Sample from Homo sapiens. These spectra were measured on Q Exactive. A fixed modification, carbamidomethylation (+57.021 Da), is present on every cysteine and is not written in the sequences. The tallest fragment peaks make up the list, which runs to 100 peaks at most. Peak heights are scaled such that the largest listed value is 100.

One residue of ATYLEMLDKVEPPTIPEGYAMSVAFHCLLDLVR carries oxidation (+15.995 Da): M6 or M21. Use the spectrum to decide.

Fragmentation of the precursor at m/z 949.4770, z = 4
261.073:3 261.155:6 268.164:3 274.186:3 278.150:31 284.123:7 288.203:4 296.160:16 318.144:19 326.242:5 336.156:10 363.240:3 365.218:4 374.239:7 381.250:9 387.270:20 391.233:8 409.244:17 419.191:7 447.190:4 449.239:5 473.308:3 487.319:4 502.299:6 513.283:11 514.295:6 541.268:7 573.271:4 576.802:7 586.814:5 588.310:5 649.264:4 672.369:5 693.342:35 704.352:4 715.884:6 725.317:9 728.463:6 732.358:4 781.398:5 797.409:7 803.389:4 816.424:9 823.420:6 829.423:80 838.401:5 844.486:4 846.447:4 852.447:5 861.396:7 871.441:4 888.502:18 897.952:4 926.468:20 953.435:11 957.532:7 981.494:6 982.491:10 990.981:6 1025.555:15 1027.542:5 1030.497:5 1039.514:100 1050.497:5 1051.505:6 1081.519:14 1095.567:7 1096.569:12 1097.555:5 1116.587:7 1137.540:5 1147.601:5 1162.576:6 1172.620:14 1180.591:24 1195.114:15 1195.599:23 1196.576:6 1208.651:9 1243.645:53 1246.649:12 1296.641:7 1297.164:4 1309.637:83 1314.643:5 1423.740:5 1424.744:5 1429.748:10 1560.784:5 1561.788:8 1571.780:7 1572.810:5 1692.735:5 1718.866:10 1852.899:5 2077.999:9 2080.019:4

The modification lies on M6, hence ATYLEM(+15.99)LDKVEPPTIPEGYAMSVAFHCLLDLVR. The ion evidence from y22^3 at 829.423, y18^2 at 1039.514 and b11 at 1309.637 matches a modified M6 and not a modification on M21.

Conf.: near certain
Peaks accounted for:
1039.514 y18^2
1309.637 b11
829.423 y22^3
1243.645 y10
693.342 y18^3
278.150 int(PPT-H2O)
1180.591 b10
1195.599 y21^2 isotope
387.270 y3
926.468 y16^2
318.144 b3-H2O
888.502 y7
409.244 int(PPTI)
296.160 int(PPT)
1195.114 y21^2
1025.555 y8
1081.519 b9
1172.620 y9
953.435 b8
513.283 y8^2
1429.748 y12
982.491 y17-NH3^2
336.156 b3
816.424 y14^2
2077.999 y18
725.317 b6
1561.788 y13 isotope
541.268 b9^2
284.123 int(PEG)
1116.587 b10-CH4SO
728.463 y6
990.981 y17^2
502.299 y4
1162.576 b10-H2O
586.814 y9^2
1030.497 y18-H2O^2
1560.784 y13
449.239 b4
838.401 b7
649.264 int(PEGYAM)
897.952 y15^2
447.190 int(PEGY)
274.186 y2